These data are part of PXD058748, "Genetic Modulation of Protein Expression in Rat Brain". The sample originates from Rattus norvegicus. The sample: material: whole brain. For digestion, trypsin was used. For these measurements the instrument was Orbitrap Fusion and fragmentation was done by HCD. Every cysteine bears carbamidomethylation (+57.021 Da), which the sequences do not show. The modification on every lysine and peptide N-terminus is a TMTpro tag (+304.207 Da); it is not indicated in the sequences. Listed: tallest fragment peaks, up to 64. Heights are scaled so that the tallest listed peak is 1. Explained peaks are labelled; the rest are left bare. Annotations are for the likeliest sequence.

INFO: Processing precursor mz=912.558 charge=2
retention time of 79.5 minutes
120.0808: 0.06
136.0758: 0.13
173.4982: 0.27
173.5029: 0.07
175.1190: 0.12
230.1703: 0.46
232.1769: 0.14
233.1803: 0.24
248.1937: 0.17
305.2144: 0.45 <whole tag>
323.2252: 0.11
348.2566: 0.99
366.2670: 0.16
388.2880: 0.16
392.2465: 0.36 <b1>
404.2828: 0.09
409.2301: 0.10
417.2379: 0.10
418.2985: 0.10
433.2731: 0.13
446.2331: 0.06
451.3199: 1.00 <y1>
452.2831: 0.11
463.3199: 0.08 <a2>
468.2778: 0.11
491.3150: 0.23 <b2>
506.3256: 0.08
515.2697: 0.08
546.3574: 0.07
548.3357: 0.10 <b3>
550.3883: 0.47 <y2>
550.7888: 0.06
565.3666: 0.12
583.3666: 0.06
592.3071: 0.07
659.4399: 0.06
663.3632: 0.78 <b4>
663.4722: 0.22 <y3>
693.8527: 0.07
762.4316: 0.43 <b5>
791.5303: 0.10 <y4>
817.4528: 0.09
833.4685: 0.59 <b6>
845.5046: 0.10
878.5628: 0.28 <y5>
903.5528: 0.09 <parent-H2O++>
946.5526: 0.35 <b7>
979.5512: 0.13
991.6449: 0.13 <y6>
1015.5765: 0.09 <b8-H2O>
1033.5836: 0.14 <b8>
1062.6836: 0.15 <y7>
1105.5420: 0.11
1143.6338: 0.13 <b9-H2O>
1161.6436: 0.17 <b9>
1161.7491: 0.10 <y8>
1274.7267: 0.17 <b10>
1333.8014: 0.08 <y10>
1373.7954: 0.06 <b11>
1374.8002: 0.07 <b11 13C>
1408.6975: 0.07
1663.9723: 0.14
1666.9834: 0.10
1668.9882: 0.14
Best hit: SVGDVALSQIVK
Estimated confidence: 0.99
Modified residues: only the fixed ones; Molecular formula: C69[13C]14H144N16[15N]4O24; Calculated monoisotopic mass: 1823.1013 Da; Species: Rattus norvegicus; Stretches of unproven order: none